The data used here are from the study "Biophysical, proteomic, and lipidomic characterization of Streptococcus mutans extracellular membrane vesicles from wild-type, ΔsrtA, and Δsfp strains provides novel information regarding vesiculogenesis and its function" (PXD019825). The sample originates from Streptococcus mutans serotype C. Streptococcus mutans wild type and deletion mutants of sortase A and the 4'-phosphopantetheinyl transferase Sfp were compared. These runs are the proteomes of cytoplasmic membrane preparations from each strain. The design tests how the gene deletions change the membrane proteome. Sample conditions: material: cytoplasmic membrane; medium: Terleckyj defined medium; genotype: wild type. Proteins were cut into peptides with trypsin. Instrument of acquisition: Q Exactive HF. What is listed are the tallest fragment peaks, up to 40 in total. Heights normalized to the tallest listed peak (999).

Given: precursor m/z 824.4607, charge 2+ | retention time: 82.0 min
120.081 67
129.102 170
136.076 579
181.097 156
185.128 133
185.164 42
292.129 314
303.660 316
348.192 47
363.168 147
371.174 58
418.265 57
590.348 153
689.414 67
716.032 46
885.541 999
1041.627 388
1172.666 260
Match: LAYQMGVPVVATSALK
How sure: 99%
Chemical formula: C75H126N18O21S
Mass error: +0.2 ppm
Intensity explained: 83%
Backbone bonds with an ion: 8 of 15
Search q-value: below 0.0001
Protein match: Ferrous iron transport protein B (feoB, A0AAX1K0S7)
Protein's organism: Streptococcus mutans
Observed mass: 1646.907 Da
Residues whose order the peaks leave open: L1-A2, G6-V7, P8-V9, A11-T12, S13-K16
Identified fragments: 129.10 (y1-H2O), 136.08 (imm Y), 185.13 (b2), 292.13 (YQ internal), 348.19 (b3), 363.17 (AYQ internal), 418.27 (y4), 590.35 (y6), 689.41 (y7), 885.54 (y9), 1041.63 (y11), 1172.67 (y12)